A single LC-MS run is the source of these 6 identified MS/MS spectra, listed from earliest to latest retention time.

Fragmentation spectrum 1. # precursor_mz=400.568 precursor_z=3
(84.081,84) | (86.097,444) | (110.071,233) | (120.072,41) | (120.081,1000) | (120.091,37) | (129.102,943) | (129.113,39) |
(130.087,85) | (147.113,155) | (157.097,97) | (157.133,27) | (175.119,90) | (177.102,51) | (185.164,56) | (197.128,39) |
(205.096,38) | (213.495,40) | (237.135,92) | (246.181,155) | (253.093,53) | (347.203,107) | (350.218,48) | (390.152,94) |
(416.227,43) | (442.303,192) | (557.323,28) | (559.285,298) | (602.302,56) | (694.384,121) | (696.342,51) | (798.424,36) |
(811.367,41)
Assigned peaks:
84.081,immonium K-NH3
86.097,immonium L/I
110.071,immonium H
129.102,a2
130.087,y1-NH3
147.113,y1
157.097,b2
197.128,internal PV
237.135,internal VH
246.181,y2
253.093,internal HD
350.218,internal IVH
390.152,internal HHD
416.227,y7++
442.303,y4
557.323,y5
694.384,y6
Candidates:
1. GVIVHHDPVVK (0.99)
Residues the ladder does not order: G1-V2, I3-V4, P8-V9
Probably mixed in: FGAIDHPDTAR, charge 3, m/z 400.53; its peaks: y1 175.119, b2 205.096, y3 347.203, y5 559.285, y6 696.342, y7 811.367

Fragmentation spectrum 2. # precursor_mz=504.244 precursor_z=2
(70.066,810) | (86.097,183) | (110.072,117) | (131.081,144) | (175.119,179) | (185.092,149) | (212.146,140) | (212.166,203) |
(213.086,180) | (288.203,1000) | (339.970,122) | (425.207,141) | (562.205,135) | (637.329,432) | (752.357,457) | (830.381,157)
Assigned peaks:
70.066,immonium P
86.097,immonium L/I
131.081,a2
175.119,y1
185.092,internal SP
213.086,internal PD
288.203,y2
425.207,y7++
637.329,y5
752.357,y6
Candidates:
1. ASPDYADIR (0.99)
Residues the ladder does not order: A1-S2, Y5-D7

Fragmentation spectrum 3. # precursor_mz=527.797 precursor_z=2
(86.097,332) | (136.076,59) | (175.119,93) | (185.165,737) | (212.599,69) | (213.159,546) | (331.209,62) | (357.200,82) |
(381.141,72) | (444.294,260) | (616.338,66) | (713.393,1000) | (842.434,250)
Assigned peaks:
86.097,immonium L/I
175.119,y1
185.165,a2
213.159,b2
331.209,y3
357.200,y7++
444.294,y4
616.338,y6
713.393,y7
842.434,y8
Candidates:
1. VLEPGDLGVR (0.99)
Protein: Trehalose 6-phosphate phosphatase (otsB, A0AAD3X4K7)
Residues the ladder does not order: V1-L2, G5-D6, G8-V9

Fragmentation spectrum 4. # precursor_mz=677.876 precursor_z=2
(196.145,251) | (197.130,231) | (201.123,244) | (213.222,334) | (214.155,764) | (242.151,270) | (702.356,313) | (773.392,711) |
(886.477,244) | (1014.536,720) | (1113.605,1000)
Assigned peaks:
214.155,a2
242.151,b2
702.356,y7
773.392,y8
886.477,y9
1014.536,y11
1113.605,y12
Candidates:
1. QIVGALANEGGLGR (0.90)
Residues the ladder does not order: Q1-I2, G4-A5, N8-R14

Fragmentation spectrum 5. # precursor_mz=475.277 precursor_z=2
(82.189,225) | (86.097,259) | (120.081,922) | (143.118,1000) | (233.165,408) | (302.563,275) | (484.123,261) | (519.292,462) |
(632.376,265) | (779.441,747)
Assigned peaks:
86.097,immonium L/I
120.081,immonium F
143.118,a2
519.292,y5
632.376,y6
779.441,y7
Candidates:
1. AVFLSIGSR (0.90)
Residues the ladder does not order: A1-V2, S5-R9

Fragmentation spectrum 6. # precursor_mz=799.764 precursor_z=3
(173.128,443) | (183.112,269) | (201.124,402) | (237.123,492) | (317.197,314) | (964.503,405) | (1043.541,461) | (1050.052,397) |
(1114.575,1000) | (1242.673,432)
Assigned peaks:
173.128,a2
183.112,b2-H2O
201.124,b2
317.197,y3
964.503,y18++
1043.541,y10
1114.575,y11
1242.673,y12
Candidates:
1. LSVGIENVDDLKADLDQALAAAR (0.90)
Residues the ladder does not order: L1-S2, V3-I5, E6-L11, D14-A20, A21-R23

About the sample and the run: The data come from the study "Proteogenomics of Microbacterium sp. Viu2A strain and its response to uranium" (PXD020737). Sample: Microbacterium sp. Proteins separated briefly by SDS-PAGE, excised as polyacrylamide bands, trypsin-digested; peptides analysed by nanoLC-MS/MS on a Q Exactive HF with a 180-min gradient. The sample: strain: Viu2A. Proteins were proteolysed with trypsin. MS/MS acquired on Q Exactive HF.